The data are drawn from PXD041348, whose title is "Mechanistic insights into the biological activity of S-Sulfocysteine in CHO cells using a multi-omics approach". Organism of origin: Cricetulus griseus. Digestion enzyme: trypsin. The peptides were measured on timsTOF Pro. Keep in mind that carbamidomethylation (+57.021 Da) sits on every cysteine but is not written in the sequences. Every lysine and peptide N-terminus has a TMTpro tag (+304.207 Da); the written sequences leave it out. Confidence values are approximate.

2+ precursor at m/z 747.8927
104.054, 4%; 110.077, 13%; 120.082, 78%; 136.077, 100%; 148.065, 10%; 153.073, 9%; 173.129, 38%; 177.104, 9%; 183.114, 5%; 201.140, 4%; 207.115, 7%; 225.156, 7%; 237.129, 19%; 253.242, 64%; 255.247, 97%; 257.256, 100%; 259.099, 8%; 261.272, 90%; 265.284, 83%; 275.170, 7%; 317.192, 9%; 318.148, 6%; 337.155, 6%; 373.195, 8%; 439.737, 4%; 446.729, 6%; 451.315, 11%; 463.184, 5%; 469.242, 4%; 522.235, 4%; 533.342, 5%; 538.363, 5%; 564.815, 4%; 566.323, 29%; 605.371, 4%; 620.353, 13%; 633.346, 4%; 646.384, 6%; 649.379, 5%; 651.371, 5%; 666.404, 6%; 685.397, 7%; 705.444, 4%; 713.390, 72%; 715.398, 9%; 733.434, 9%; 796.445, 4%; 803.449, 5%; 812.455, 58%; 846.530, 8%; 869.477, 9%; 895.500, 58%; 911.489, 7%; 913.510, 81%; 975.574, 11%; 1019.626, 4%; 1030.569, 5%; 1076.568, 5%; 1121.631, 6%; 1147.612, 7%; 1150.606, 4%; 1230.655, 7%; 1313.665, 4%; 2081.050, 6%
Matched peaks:
b3 +GFG 566.32
b4 +F 713.39
b5 +V 812.46
b6 +T 913.51
b7 +Y 1076.57
b8 +A 1147.61
b6-H2O 895.50
b9-H2O 1230.66
a4 685.40
Imm-F 120.08
Imm-Y 136.08
Matches:
1) GFGFVTYATVE (very strong, 98%)
Modifications: only the fixed ones
Formula: C65[13C]7H104N12[15N]2O20
Calculated monoisotopic mass: 1493.7727 Da
Mass error: -1.2 ppm
Bonds covered: 6 of 10
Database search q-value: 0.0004
Measured neutral mass: 1493.771 Da
Specificity: one end was not made by the enzyme
Residues the ladder does not order: G1-G3, T9-E11